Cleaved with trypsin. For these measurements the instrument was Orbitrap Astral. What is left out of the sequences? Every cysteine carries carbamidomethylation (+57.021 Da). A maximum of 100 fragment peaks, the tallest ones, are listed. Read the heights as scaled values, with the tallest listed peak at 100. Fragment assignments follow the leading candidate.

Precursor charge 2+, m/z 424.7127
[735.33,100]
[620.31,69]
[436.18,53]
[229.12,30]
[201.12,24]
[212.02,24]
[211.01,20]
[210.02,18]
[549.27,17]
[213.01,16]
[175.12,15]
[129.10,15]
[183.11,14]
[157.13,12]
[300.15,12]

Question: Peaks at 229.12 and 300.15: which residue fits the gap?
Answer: The gap amounts to 71.03; the matching residue is alanine (A) at residue mass 71.04.

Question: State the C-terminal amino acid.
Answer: It is lysine (K).

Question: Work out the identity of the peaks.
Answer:
129.10: y1-18
201.12: a2
229.12: b2
300.15: b3
436.18: y3
549.27: y4
620.31: y5
735.33: y6

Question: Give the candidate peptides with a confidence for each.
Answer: IDAICEK, 95%

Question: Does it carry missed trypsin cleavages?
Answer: None present.

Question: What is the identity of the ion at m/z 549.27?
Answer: The peak at m/z 549.27 comes from y4, that is, the last 4 residues (ICEK), charge 1+.